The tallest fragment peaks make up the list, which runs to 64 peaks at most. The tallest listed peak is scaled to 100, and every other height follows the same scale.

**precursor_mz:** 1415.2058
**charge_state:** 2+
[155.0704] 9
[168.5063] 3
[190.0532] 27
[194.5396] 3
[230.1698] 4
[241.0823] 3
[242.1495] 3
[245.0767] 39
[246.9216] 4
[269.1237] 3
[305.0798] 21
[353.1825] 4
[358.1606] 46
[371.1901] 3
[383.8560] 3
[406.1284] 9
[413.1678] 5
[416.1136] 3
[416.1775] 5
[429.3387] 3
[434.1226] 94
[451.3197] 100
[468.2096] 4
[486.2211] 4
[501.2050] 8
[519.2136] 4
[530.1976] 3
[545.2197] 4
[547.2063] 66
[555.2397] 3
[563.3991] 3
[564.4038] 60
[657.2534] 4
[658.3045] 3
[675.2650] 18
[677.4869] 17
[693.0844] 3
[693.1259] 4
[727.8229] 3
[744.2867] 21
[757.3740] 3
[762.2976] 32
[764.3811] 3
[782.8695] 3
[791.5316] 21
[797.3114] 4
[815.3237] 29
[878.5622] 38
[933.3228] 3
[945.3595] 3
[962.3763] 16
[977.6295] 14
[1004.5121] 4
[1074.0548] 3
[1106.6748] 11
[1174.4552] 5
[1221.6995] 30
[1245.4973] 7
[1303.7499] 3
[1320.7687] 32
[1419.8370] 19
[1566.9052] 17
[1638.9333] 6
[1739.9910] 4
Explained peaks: [(451.3197, "y1"), (434.1226, "b3"), (547.2063, "b4"), (564.4038, "y2"), (358.1606, "internal-DEL"), (245.0767, "internal-DE"), (878.5622, "y5"), (762.2976, "b6"), (1320.7687, "y9"), (1221.6995, "y8"), (815.3237, "b7-H2O"), (190.0532, "b1"), (305.0798, "b2"), (791.5316, "y4"), (744.2867, "b6-H2O"), (1419.8370, "y10"), (675.2650, "b5"), (677.4869, "y3"), (1566.9052, "y11"), (962.3763, "b8"), (977.6295, "y6"), (1106.6748, "y7"), (406.1284, "a3"), (1245.4973, "b11-H2O"), (416.1775, "internal-QSAE"), (1174.4552, "b10-H2O"), (486.2211, "internal-DELQ"), (519.2136, "a4"), (353.1825, "internal-ELQ-H2O"), (657.2534, "b5-H2O"), (242.1495, "internal-LQ"), (1303.7499, "y9-NH3"), (416.1136, "b3-H2O"), (241.0823, "b2-CH4SO"), (371.1901, "internal-ELQ")]
Peptide call: [Acetyl]-M[Oxidation]DELQSAEETAFVVDEVSNIIK[TMTpro] (99%)
Mass error: +0.3 ppm; Share of listed intensity explained: 88%; Bond coverage: 18 of 21; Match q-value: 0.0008; Protein's organism: Python bivittatus; Precursor neutral mass: 2828.397 Da; Order not fixed by the main ion series: A7-E8, E9-A11

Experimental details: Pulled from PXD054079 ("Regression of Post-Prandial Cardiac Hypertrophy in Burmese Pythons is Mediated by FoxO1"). Derived from Python bivittatus. Conditions of this sample: material: heart ventricle tissue; mixed: pooled feeding timepoints (TMT multiplex). Cleavage enzyme: trypsin. For these measurements the instrument was Q Exactive HF-X. Fragment peaks have been charge-reduced to 1+ wherever their charge could be determined.